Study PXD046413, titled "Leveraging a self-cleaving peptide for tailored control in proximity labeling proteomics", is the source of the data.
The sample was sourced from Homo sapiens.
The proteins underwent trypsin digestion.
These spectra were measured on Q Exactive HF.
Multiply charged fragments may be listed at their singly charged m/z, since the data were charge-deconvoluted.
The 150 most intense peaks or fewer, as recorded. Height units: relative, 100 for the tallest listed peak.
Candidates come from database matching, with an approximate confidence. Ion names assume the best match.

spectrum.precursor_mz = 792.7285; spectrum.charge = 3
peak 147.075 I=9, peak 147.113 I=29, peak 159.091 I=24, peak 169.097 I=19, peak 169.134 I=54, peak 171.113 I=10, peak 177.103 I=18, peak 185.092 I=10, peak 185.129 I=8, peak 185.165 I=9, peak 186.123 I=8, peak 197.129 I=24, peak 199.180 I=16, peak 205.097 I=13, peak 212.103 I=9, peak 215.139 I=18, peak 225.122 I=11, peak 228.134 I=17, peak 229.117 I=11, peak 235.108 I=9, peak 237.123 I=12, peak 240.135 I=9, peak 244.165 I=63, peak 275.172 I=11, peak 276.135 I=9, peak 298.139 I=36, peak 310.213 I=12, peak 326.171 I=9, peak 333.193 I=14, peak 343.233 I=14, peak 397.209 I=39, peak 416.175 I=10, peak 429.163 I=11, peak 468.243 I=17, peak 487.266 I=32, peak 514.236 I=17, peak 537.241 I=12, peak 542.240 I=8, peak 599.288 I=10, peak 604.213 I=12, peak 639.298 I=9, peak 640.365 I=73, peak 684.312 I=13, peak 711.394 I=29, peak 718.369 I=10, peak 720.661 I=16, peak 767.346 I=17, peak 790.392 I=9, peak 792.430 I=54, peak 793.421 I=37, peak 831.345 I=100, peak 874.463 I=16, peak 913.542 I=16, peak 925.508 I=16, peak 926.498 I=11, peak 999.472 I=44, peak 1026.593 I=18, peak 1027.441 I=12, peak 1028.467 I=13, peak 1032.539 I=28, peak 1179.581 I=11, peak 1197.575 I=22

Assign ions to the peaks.
m/z 147.113: y1
m/z 244.165: y2
m/z 343.233: y3
m/z 640.365: y6
m/z 711.394: y7
m/z 874.463: y8
m/z 1032.539: y10
m/z 228.134: b2
m/z 537.241: b5
m/z 684.312: b6
m/z 831.345: b7
m/z 416.175: b7^2+
m/z 514.236: b9^2+
m/z 1197.575: b11
m/z 599.288: b11^2+
m/z 767.346: b7-CH4SO
m/z 240.135: int. APA
m/z 298.139: int. PAE
m/z 310.213: int. PVL
m/z 326.171: int. EVP
m/z 397.209: int. PAEV

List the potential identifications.
LNDGHFM(+15.99)PVLGFGTYAPAEVPK
How sure: 99%

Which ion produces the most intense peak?
Ion b7 is the peak at m/z 831.345: the first 7 residues (LNDGHFM), charge 1+.

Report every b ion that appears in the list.
b2, b5, b6, b7, b9 and b11.